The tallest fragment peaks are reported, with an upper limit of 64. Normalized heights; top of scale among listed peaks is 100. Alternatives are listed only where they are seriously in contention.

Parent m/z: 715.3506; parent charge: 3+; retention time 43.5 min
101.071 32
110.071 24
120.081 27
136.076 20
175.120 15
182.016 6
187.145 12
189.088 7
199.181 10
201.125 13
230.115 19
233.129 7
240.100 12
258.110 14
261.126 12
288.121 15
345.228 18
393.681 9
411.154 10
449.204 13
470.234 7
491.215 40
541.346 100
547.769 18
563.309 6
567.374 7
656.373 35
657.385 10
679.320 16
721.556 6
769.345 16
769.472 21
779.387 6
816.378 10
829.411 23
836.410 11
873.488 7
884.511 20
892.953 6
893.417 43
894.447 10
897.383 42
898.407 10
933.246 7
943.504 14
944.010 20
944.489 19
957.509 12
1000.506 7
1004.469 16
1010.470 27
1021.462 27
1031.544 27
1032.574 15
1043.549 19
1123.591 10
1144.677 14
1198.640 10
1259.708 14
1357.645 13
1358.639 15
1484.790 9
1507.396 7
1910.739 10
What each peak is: y1+ +R at 175.120 | y3+ +VA at 345.228 | y5+ +PV at 541.346 | y6+ +D at 656.373 | y9+ +FDI at 1031.544 | y16++ at 892.953 | y17++ +T at 943.504 | b2+ +QE at 258.110 | b2-H2O+ at 240.100 | b9-H2O++ at 491.215 | b10-H2O++ at 547.769 | a1+ at 101.071 | a2+ at 230.115 | imm H at 110.071 | imm F at 120.081 | y17++ 13C at 944.010
Suggested sequence: QETSLTSHDLFDIDPVVAR with an M+1 precursor - 60% or Q[Deamidated]ETSLTSHDLFDIDPVVAR - 20% or SFHSFYQLLQGGSEQM[Oxidation]LR - 10%
Measured neutral mass: 2143.030 Da (M+1 peak)

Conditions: The sample was taken from Homo sapiens. The digestion used trypsin. Acquired with HCD fragmentation.